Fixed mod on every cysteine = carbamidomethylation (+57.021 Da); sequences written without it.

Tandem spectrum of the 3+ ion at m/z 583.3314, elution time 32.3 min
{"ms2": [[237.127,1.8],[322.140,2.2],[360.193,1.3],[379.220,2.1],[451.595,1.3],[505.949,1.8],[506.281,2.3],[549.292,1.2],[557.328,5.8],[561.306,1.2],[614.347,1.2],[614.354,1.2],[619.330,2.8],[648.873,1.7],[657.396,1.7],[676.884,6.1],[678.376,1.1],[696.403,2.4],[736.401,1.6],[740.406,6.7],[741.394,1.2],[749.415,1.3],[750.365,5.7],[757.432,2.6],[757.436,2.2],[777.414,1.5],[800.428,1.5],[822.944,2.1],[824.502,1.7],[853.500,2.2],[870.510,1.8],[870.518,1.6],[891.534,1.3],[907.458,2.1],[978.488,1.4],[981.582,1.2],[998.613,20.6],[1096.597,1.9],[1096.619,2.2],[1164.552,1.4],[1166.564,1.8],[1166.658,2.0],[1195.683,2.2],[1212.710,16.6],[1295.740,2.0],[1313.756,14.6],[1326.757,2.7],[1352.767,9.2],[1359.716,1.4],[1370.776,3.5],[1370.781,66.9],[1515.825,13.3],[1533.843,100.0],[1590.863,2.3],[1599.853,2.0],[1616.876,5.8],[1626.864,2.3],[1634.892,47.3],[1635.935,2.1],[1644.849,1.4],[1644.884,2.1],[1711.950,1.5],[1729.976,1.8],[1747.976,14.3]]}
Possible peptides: {"LTYGTVDKLPIRTDR": "99%"}
Modified residues: none
Monoisotopic mass: 1746.9628 Da
Precursor error: +5.4 ppm
Share of listed intensity explained: 68%
Backbone bonds with an ion: 9 of 14
Protein match: Dipeptidyl-peptidase (D1632_02590, A0A3M7LFP6)
Residues: 561-575
Species: Chryseobacterium nematophagum
Peak identities: 757.43 -> y6 | 379.22 -> y6^2 | 870.52 -> y7 +L | 998.61 -> y8 +K | 557.33 -> y9^2 +D | 1212.71 -> y10 +V | 1313.76 -> y11 +T | 1370.78 -> y12 +G | 1533.84 -> y13 +Y | 1634.89 -> y14 +T | 750.37 -> b7 | 740.41 -> y6-NH3 | 981.58 -> y8-NH3 | 1096.62 -> y9-NH3 | 1195.68 -> y10-NH3 | 1295.74 -> y11-H2O | 648.87 -> y11-NH3^2 | 1352.77 -> y12-H2O | 676.88 -> y12-H2O^2 | 1515.83 -> y13-H2O | 1616.88 -> y14-H2O | 360.19 -> b3-H2O | 1747.98 -> precursor | 322.14 -> TYG internal

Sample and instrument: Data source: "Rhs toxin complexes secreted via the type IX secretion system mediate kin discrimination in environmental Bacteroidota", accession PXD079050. Sample organism: Chryseobacterium nematophagum. The protease used was trypsin. Acquisition was done on timsTOF HT.